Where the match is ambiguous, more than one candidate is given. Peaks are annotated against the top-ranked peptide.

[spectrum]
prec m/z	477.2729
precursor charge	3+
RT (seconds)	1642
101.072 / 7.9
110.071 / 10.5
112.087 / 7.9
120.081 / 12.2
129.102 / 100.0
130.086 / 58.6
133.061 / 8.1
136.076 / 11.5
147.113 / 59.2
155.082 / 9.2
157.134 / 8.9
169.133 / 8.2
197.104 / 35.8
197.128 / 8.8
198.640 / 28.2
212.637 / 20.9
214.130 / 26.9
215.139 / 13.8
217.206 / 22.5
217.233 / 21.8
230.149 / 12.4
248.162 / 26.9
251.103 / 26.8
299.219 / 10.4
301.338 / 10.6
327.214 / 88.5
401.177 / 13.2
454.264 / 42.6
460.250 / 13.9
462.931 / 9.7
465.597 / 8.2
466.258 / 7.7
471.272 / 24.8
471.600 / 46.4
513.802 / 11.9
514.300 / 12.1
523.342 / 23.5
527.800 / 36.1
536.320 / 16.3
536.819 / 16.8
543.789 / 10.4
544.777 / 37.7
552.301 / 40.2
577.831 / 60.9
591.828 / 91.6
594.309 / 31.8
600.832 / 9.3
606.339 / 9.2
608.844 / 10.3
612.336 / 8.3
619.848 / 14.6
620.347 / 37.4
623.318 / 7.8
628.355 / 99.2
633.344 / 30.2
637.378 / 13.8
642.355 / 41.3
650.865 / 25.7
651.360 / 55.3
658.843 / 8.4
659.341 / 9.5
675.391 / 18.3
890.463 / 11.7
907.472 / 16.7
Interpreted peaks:
  101.07 Q immonium
  112.09 R-NH3 immonium
  120.08 F immonium
  129.10 y1-H2O
  130.09 y1-NH3
  147.11 y1
  169.13 internal PV-CO
  197.10 b2-NH3
  197.13 internal PV
  212.64 b4++
  214.13 b2
  230.15 y2-H2O
  248.16 y2
  299.22 a3
  327.21 b3
  454.26 b8++
  471.27 precursor-H2O+++
  471.60 precursor-NH3+++
  527.80 b9++
  543.79 y9-NH3++
  552.30 y9++
  591.83 b10++
  608.84 y10++
  620.35 b6-NH3
  633.34 b11-H2O++
  637.38 b6
  642.36 b11++
  907.47 y7
Top candidate: GRIPVNNRFQTK
Assignment confidence: 99%
Mods: none; Elemental formula: C62H104N22O17; Error: +1.3 ppm; Share of listed intensity explained: 57%; Backbone bonds with an ion: 9 of 11; Species: Mus musculus

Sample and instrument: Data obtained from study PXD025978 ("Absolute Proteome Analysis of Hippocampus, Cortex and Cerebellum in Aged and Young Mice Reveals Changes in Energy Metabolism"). The sample comes from Mus musculus. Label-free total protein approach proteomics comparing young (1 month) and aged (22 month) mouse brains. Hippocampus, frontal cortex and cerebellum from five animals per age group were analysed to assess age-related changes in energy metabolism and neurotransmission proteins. Proteolytic enzyme: trypsin. Acquired on Q Exactive HF with HCD.